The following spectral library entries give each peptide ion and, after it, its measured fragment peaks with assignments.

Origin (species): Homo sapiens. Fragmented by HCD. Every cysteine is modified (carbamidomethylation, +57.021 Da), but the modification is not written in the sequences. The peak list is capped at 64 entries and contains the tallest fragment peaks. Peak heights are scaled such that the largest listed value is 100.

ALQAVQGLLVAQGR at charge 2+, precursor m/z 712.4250
154.10	4	?
155.08	4	?
157.13	33	a2+
158.09	4	y1-NH3+
171.11	8	internal AV
172.11	7	internal QA-CO
175.12	9	y1+
182.09	7	?
183.08	5	?
185.13	24	b2+
200.10	21	internal QA
215.11	4	y2-NH3+
228.14	4	internal VQ
232.14	15	y2+
239.18	4	?
242.15	22	internal LQ
254.15	6	?
268.17	4	?
271.14	5	?
281.16	5	?
282.14	14	?
284.20	6	internal GLL
296.16	5	b3-NH3+
299.17	22	internal QAV
313.19	62	b3+
325.19	5	?
327.24	4	?
339.20	5	?
341.18	14	?
343.17	5	y3-NH3+
352.20	6	?
353.18	12	?
355.24	7	?
356.23	4	a4+
360.20	17	y3+
367.24	12	?
370.21	9	?
384.22	48	b4+
395.23	5	?
409.22	3	?
410.20	4	?
412.26	5	internal LQAV
414.21	4	y4-NH3+
431.24	54	y4+
438.27	9	?
455.30	6	a5+
466.26	6	b5-NH3+
467.22	8	?
481.24	4	?
483.29	10	b5+
494.30	4	?
530.31	41	y5+
565.33	3	?
611.36	10	b6+
643.39	47	y6+
756.48	21	y7+
796.46	4	y8-NH3+
813.50	100	y8+
923.54	13	?
924.53	34	y9-NH3+
941.55	90	y9+
1040.62	39	y10+
1111.66	33	y11+
1239.71	4	y12+
Match confidence: high, 99%